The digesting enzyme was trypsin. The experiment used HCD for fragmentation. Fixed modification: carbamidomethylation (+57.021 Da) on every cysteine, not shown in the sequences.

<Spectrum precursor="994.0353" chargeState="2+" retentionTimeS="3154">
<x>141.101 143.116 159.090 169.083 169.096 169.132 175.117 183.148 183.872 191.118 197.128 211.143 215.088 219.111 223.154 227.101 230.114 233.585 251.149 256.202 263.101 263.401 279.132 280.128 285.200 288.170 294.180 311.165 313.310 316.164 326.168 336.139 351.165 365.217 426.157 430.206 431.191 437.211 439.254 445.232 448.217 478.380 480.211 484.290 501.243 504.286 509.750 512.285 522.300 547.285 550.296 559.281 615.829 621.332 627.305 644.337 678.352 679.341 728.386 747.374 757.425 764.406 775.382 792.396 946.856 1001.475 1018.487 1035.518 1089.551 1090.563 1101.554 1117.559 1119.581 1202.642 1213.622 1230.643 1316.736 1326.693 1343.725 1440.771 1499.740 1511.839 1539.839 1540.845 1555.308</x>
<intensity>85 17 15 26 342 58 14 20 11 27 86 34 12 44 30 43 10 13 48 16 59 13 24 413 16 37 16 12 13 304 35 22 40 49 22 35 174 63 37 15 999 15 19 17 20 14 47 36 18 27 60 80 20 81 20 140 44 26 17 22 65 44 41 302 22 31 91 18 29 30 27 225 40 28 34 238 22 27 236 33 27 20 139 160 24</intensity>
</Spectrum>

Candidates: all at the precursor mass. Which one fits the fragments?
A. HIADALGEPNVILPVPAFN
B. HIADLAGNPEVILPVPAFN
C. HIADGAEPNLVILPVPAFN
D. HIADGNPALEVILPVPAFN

B, peptide HIADLAGNPEVILPVPAFN.

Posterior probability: 0.99
Annotated peaks:
  141.10 internal-PA-CO
  169.10 internal-PA
  169.13 internal-PV-CO
  183.15 internal-LP-CO
  191.12 internal-AF-CO
  197.13 internal-PV
  211.14 internal-LP
  219.11 internal-AF
  223.15 a2+
  227.10 internal-PE
  251.15 b2+
  263.10 y2-NH3+
  280.13 y2+
  294.18 internal-PVP
  316.16 internal-PAF
  326.17 internal-PEV
  351.17 y3+
  365.22 internal-PVPA
  430.21 y4-H2O+
  431.19 y4-NH3+
  437.21 b4+
  439.25 internal-PEVI
  445.23 b9++
  448.22 y4+
  509.75 b10++
  512.29 internal-PVPAF
  522.30 a5+
  547.29 y5+
  550.30 b5+
  559.28 b11++
  615.83 b12++
  621.33 b6+
  627.31 y6-NH3+
  644.34 y6+
  678.35 b7+
  757.43 y7+
  764.41 a8+
  792.40 b8+
  1018.49 b10+
  1117.56 b11+
  1202.64 a12+
  1213.62 b12-NH3+
  1230.64 b12+
  1326.69 b13-NH3+
  1343.73 b13+
  1440.77 b14+
  1539.84 b15+
  1540.85 b15+ isotope